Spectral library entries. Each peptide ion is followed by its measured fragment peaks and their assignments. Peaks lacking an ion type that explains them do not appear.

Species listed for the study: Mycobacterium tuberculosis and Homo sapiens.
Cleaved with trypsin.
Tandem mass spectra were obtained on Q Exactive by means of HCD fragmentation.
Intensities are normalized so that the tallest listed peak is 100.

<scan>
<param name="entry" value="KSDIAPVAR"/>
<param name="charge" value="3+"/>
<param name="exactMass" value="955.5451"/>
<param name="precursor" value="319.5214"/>
<ms2>
<p mz="112.087" intensity="16" ion="imm R-NH3"/>
<p mz="157.108" intensity="4" ion="y1-H2O"/>
<p mz="158.092" intensity="31" ion="y1-NH3"/>
<p mz="175.119" intensity="100" ion="y1"/>
<p mz="216.136" intensity="3" ion="b2"/>
<p mz="221.641" intensity="6" ion="y4^2"/>
<p mz="229.129" intensity="4" ion="y2-NH3"/>
<p mz="246.156" intensity="20" ion="y2"/>
<p mz="257.159" intensity="3" ion="y5^2"/>
<p mz="331.161" intensity="10" ion="b3"/>
<p mz="345.224" intensity="17" ion="y3"/>
<p mz="416.248" intensity="6" ion="a4"/>
<p mz="442.277" intensity="35" ion="y4"/>
<p mz="444.241" intensity="11" ion="b4"/>
</ms2>
</scan>
Estimated probability: 99%

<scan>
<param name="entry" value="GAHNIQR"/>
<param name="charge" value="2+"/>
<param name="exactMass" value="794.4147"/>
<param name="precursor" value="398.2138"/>
<ms2>
<p mz="101.071" intensity="11" ion="a2"/>
<p mz="110.071" intensity="100" ion="imm H"/>
<p mz="112.087" intensity="7" ion="imm R-NH3"/>
<p mz="129.066" intensity="2" ion="b2"/>
<p mz="158.092" intensity="4" ion="y1-NH3"/>
<p mz="175.119" intensity="31" ion="y1"/>
<p mz="181.108" intensity="2" ion="internal AH-CO"/>
<p mz="209.103" intensity="2" ion="internal AH"/>
<p mz="248.115" intensity="13" ion="b3-H2O"/>
<p mz="252.109" intensity="7" ion="internal HN"/>
<p mz="266.124" intensity="4" ion="b3"/>
<p mz="286.150" intensity="8" ion="y2-NH3"/>
<p mz="303.175" intensity="4" ion="y2"/>
<p mz="325.669" intensity="2" ion="y5-NH3^2"/>
<p mz="334.184" intensity="14" ion="y5^2"/>
<p mz="365.194" intensity="4" ion="internal HNI"/>
<p mz="416.262" intensity="14" ion="y3"/>
<p mz="513.276" intensity="9" ion="y4-NH3"/>
<p mz="530.304" intensity="51" ion="y4"/>
<p mz="667.363" intensity="4" ion="y5"/>
</ms2>
</scan>
Estimated probability: 95%